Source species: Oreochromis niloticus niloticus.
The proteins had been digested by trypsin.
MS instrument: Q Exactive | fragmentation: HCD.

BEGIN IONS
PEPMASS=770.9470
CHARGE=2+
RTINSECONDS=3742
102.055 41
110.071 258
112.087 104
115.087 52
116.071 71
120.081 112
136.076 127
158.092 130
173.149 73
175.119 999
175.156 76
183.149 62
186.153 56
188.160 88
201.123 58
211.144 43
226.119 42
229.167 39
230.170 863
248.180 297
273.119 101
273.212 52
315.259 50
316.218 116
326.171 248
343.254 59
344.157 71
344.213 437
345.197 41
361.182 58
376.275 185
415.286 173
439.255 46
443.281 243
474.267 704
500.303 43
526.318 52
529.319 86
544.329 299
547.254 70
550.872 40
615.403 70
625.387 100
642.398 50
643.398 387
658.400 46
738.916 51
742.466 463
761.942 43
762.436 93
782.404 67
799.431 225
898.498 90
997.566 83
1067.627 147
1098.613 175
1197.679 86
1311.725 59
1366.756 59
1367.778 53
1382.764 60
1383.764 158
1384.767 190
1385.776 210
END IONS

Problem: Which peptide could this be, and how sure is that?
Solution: [+229.1629]-NVTVVPIDIADR - 99%

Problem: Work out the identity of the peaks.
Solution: 112.09 is R-NH3 immonium, 158.09 is y1-NH3, 175.12 is y1, 183.15 is int. PI-CO, 201.12 is int. VT, 211.14 is int. PI, 230.17 is intact tag, 273.12 is y2-NH3, 316.22 is a1, 326.17 is int. PID, 344.16 is y3-NH3, 344.21 is b1, 361.18 is y3, 415.29 is a2, 439.26 is int. PIDI, 443.28 is b2, 474.27 is y4, 526.32 is b3-H2O, 544.33 is b3, 615.40 is a4, 625.39 is b4-H2O, 643.40 is b4, 742.47 is b5, 761.94 is precursor-H2O^2, 762.44 is precursor-NH3^2, 782.40 is y7-NH3, 799.43 is y7, 898.50 is y8, 997.57 is y9, 1067.63 is b8, 1098.61 is y10, 1197.68 is y11